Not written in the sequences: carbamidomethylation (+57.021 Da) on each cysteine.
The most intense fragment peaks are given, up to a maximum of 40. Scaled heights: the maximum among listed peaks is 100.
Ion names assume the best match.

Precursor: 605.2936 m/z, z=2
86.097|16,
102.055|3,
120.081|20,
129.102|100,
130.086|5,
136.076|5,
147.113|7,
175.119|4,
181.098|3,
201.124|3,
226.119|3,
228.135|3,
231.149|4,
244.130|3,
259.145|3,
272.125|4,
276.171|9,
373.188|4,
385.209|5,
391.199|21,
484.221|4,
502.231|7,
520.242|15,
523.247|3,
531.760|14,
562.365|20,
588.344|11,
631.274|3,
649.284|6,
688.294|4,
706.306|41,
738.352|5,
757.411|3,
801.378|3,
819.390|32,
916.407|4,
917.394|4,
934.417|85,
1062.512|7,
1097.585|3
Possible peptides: not identified

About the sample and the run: Biological source: Borreliella burgdorferi. Experimental condition: run type: fraction series; strain: B31-5A4; extract: total proteome, high pH reversed-phase fractionation; fraction: fraction 11.